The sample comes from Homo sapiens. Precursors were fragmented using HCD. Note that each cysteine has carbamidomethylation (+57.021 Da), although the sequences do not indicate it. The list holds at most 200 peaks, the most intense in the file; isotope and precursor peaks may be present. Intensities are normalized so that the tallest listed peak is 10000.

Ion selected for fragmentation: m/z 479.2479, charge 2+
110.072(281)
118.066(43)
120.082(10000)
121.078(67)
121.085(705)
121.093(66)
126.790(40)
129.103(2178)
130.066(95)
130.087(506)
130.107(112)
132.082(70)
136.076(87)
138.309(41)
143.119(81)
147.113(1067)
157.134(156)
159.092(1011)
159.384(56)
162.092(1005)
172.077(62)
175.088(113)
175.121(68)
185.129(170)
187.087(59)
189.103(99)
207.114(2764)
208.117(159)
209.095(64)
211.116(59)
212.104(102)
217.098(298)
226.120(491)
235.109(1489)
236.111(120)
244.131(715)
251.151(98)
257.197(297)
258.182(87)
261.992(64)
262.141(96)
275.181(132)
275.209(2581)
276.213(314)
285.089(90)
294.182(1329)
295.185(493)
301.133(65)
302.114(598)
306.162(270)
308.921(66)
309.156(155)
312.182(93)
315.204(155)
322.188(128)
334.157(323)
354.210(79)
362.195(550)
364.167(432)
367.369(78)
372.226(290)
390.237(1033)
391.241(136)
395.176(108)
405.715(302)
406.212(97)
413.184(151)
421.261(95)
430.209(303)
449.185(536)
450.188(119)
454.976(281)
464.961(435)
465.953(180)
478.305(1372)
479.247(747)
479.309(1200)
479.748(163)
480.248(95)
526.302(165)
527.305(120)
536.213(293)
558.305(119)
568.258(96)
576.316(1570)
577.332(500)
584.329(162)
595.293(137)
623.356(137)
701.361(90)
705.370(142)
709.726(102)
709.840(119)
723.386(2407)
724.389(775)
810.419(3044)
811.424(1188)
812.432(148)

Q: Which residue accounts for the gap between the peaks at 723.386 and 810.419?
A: A difference of 87.033 is observed; it matches serine (S), residue mass 87.032.

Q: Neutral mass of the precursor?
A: Result 956.481 Da; calc: (m/z − 1.00728) × 2.

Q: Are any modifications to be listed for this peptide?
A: Nope.

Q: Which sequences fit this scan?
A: FSFWDKK
Conf.: 0.99
Could also be: n/a

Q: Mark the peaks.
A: 120.08 immonium F, 121.09 immonium F M+1, 129.10 y1-H2O, 130.09 y1-NH3, 130.11 y1-H2O M+1, 147.11 y1, 159.09 immonium W, 207.11 a2, 208.12 a2 M+1, 217.10 b2-H2O, 235.11 b2, 236.11 b2 M+1, 244.13 int. DK, 257.20 y2-H2O, 258.18 y2-NH3, 275.21 y2, 276.21 y2 M+1, 302.11 int. WD, 306.16 int. FW-CO, 334.16 int. FW, 362.20 y5++, 364.17 b3-H2O, 372.23 y3-H2O, 390.24 y3, 391.24 y3 M+1, 405.72 y6++, 430.21 int. WDK, 449.19 int. FWD, 450.19 int. FWD M+1, 479.25 precursor++, 479.75 precursor++ M+1, 480.25 precursor++ M+2, 536.21 int. SFWD, 558.31 y4-H2O, 568.26 b4, 576.32 y4, 705.37 y5-H2O, 723.39 y5, 724.39 y5 M+1, 810.42 y6, 811.42 y6 M+1, 812.43 y6 M+2

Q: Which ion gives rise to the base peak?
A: Identity of m/z 120.082: immonium F - the immonium ion of phenylalanine.

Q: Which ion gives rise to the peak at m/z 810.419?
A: The peak at m/z 810.419 belongs to y6, i.e. the last 6 residues (SFWDKK), charge 1+.

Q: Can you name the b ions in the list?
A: b2 and b4.

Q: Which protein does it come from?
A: Cyclic nucleotide-binding domain-containing protein 2 (CNBD2, Q96M20), residues 59 to 65.